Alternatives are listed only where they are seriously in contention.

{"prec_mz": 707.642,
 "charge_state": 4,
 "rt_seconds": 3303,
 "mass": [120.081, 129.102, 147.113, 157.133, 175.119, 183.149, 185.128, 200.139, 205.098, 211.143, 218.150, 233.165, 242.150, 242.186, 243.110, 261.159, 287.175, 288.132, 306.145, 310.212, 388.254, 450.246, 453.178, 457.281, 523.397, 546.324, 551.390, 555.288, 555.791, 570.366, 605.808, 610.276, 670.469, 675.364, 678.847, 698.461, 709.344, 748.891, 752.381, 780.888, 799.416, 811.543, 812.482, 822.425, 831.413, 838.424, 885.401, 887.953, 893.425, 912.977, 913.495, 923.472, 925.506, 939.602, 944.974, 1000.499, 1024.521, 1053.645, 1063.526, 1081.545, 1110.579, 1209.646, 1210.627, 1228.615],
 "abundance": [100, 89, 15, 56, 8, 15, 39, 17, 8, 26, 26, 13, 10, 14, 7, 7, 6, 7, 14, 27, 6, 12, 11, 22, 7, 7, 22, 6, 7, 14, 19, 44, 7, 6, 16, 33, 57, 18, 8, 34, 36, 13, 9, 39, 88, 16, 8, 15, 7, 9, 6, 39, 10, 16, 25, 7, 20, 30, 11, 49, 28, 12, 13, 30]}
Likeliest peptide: KIPLVFLQNITGFM[+15.9949]VGSKYEASGIAK [99%]
PTMs: oxidation on M14
Formula: C131H211N31O36S
Calculated monoisotopic mass: 2826.5354 Da
Intensity explained: 65%
Protein's organism: Legionella pneumophila
Order not shown by the fragments: K1-I2, P3-V5, G16-K18, A21-S22, G23-I24
Interpreted peaks: 120.08 = Imm-F | 129.10 = y1-H2O | 147.11 = y1 | 183.15 = internal IP-CO | 200.14 = y2-H2O | 205.10 = internal GF | 211.14 = internal IP | 218.15 = y2 | 233.17 = internal FL-CO | 242.15 = internal LQ | 242.19 = b2 | 243.11 = internal QN | 261.16 = internal FL | 288.13 = internal TGF-H2O | 306.15 = internal TGF | 310.21 = internal PLV | 388.25 = y4 | 453.18 = internal TGFM[+15.9949] | 457.28 = y5-H2O | 523.40 = a5 | 546.32 = y6 | 551.39 = b5 | 555.79 = y11(2+) | 570.37 = internal PLVFL | 675.36 = y7 | 678.85 = y13(2+) | 698.46 = b6 | 748.89 = y15-CH4SO(2+) | 752.38 = y14(2+) | 780.89 = y15(2+) | 799.42 = y16-CH4SO(2+) | 811.54 = b7 | 831.41 = y16(2+) | 838.42 = y8 | 887.95 = y17(2+) | 912.98 = y18-CH4SO(2+) | 939.60 = b8 | 944.97 = y18(2+) | 1000.50 = y19-NH3(2+) | 1053.65 = b9 | 1110.58 = y11 | 1209.65 = y12
Likely also present: ALFGTTLVC[+57.0215]GFAR (2+), giving 175.12 = y1 | 185.13 = b2 | 450.25 = y4 | 610.28 = y5 | 709.34 = y6 | 822.43 = y7 | 923.47 = y8 | 1024.52 = y9 | 1081.55 = y10 | 1228.62 = y11

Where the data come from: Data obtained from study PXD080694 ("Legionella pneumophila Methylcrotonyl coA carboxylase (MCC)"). Organisms in this study: Legionella pneumophila subsp. pneumophila and Legionella pneumophila subsp. pneumophila str. Philadelphia 1. Endogenous methylcrotonyl-CoA carboxylase from Legionella pneumophila was purified by affinity chromatography and resolved by SDS-PAGE. Excised gel bands were analysed by mass spectrometry to confirm the protein components identified in the cryo-EM structure. Recorded for this sample: strain: Philadelphia 1 (ATCC 33152); extract: StrepXT affinity purification, SDS-PAGE gel band. The sample was digested using trypsin. The experiment used Orbitrap Exploris 240 as its mass spectrometer.